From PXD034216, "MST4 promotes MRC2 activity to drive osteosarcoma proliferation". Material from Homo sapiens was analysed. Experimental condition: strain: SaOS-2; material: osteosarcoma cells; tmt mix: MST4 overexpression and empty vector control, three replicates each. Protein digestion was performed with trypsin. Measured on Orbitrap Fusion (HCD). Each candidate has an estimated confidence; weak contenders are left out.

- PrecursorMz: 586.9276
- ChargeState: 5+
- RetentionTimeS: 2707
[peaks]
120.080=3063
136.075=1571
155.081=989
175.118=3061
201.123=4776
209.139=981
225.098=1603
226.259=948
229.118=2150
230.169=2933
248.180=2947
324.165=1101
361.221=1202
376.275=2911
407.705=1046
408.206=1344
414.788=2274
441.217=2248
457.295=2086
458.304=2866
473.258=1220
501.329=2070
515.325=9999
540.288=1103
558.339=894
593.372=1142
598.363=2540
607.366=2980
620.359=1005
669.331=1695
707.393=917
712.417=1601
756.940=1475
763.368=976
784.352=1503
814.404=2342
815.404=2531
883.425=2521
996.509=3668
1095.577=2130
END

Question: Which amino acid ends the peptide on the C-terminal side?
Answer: Arginine, symbol R.

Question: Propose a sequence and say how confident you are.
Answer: (tmt)-K(tmt)LQSNPSLEGVSHVIVDEVHER (confidence 99%)

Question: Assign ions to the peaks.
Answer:
y1: 175.118
int(SL): 201.123
int(SH): 225.098
int(EV): 229.118
cleaved tag: 230.169
int(VSH): 324.165
b3++: 414.788
y3: 441.217
b4++: 458.304
b5++: 515.325
y4: 540.288
b7-H2O++: 598.363
b7++: 607.366
y5: 669.331
b10++: 756.940
y6: 784.352
y7: 883.425
y8: 996.509
y9: 1095.577

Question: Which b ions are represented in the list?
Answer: b3, b4, b5, b7 and b10.

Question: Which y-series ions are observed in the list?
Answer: y1, y3, y4, y5, y6, y7, y8 and y9.

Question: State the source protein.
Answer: ATP-dependent RNA helicase DHX30 (DHX30, Q7L2E3), residues 543 to 564.

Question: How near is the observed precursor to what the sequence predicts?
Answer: The mass error is -0.4 ppm, as the calculated m/z is 586.9278.